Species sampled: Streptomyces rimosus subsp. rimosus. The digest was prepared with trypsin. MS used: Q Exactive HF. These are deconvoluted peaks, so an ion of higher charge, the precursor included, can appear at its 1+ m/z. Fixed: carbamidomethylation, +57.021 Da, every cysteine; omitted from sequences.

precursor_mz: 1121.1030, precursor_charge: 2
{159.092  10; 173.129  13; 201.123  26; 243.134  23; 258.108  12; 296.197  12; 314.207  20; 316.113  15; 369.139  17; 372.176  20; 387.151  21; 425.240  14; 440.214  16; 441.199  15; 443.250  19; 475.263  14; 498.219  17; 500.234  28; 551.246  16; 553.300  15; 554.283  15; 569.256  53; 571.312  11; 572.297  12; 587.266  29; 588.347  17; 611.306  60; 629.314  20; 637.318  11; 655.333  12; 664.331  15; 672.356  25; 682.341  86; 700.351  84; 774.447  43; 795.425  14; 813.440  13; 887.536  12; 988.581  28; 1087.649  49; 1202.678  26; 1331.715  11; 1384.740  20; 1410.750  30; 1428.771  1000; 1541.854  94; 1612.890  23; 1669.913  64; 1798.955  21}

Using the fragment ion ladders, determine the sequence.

The precursor ion at m/z 1121.1030 carries charge 2+, so its neutral mass is 2240.191 Da.

Beginning at water plus a proton (19.018), read the y ions from the C-terminus:
y 475.263: +456.245 = a gap of unknown composition
y 588.347: +113.084 = L/I
y 774.447: +186.100 = perhaps S + V (order unknown)
y 887.536: +113.089 = L/I
y 988.581: +101.045 = T
y 1087.649: +99.068 = V
y 1202.678: +115.029 = D
y 1331.715: +129.037 = E
y 1428.771: +97.056 = P
y 1541.854: +113.083 = L/I
y 1612.890: +71.036 = A
y 1669.913: +57.023 = G
y 1798.955: +129.042 = E
Last y ion to whole peptide (MH+): 442.24 = a gap of unknown composition

Starting from a proton (1.007), the b series reads from the N-terminus:
b2 201.123: +200.116 = perhaps L/I + S, or T + V (order unknown)
b3 314.207: +113.084 = L/I
b4 443.250: +129.043 = E
b5 572.297: +129.047 = E
b6 629.314: +57.017 = G
b7 700.351: +71.037 = A
b8 813.440: +113.089 = L/I

Putting the steps together: [200.116 Da]LEEGALPEDVTL[186.100 Da]L[456.245 Da]. This is not a full sequence. Mass does not tell L from I, so L stands for either.

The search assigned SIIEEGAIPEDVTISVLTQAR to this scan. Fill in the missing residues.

SI weighs 200.116, for the gap of 200.116.
SV weighs 186.100, for the gap of 186.100.
TQAR weighs 456.244, for the gap of 456.245.
The peptide's calculated mass is 2240.190 Da.

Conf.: 99%
Labelled peaks: 173.13 (a2), 201.12 (b2), 243.13 (internal IE), 258.11 (internal EGA), 296.20 (b3-H2O), 314.21 (b3), 316.11 (internal EEG), 372.18 (internal IEE), 387.15 (internal EEGA), 425.24 (b4-H2O), 441.20 (internal PEDV), 443.25 (b4), 475.26 (y4), 554.28 (b5-H2O), 572.30 (b5), 588.35 (y5), 611.31 (b6-H2O), 629.31 (b6), 655.33 (internal PEDVTI), 672.36 (a7), 682.34 (b7-H2O), 700.35 (b7), 774.45 (y7), 795.43 (b8-H2O), 813.44 (b8), 887.54 (y8), 988.58 (y9), 1087.65 (y10), 1202.68 (y11), 1331.72 (y12), 1410.75 (y13-H2O), 1428.77 (y13), 1541.85 (y14), 1612.89 (y15), 1669.91 (y16), 1798.96 (y17)